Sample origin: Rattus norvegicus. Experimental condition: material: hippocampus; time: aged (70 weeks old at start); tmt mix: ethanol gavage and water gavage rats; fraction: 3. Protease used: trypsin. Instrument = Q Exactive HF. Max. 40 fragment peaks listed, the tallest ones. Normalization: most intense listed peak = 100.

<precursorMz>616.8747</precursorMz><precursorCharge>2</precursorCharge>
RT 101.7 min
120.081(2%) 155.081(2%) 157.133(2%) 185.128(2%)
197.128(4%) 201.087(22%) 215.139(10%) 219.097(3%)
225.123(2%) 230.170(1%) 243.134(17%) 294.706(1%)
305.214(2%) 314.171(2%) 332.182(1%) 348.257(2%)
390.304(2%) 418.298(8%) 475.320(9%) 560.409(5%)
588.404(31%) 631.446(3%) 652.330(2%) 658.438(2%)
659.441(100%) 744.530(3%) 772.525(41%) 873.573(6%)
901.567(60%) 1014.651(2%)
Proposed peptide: [+304.2071]-LGLALELEA
Assignment confidence: confident
Modifications: a TMTpro tag on the N-terminus
Error: +0.0 ppm
Share of listed intensity explained: 96%
Backbone bonds with an ion: 7 of 8
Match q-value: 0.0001
Neutral mass: 1231.735 Da
Residues the ladder does not order: E8-A9
Assigned peaks: y2 (219.097); y3 (332.182); b1 (418.298); b2 (475.320); b3 (588.404); b4 (659.441); b5 (772.525); b6 (901.567); b7 (1014.651); y2-18 (201.087); y3-18 (314.171); a1 (390.304); a3 (560.409); a4 (631.446); a5 (744.530); a6 (873.573); int(LA-28) (157.133); int(LA) (185.128); int(LE-28) (215.139); int(LE-18) (225.123); int(LE) (243.134); whole tag (305.214)